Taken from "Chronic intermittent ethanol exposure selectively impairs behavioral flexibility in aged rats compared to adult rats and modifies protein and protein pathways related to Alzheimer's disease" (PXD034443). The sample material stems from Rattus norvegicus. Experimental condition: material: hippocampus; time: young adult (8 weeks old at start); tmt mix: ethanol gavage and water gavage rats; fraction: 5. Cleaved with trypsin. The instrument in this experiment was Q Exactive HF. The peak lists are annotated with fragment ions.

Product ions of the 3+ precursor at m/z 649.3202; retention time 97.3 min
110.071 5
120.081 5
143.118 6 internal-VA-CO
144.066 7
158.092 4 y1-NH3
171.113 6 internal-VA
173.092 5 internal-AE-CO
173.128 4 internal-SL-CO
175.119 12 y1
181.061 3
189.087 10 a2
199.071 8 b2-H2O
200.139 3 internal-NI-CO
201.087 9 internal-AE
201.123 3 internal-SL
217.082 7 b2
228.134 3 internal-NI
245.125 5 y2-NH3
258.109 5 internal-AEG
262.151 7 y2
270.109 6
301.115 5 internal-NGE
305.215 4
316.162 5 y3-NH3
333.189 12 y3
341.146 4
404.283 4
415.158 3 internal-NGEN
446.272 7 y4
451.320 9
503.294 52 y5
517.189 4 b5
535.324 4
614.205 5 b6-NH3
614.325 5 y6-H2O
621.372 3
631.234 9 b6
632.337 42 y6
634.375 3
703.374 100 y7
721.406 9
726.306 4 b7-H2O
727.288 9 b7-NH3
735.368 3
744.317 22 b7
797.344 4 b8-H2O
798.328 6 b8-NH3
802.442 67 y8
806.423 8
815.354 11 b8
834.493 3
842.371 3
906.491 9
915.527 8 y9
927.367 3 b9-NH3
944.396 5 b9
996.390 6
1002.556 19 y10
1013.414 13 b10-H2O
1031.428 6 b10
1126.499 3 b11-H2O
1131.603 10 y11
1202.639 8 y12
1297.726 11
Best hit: DTNGENIAESLVAEGLASR
Estimated confidence: 99%
Close rivals: -
Chemical formula: C79H132N24O33 | Monoisotopic mass: 1944.9389 Da | Observed mass: 1944.939 Da | Order not fixed by the main ion series: D1-T2, N3-E5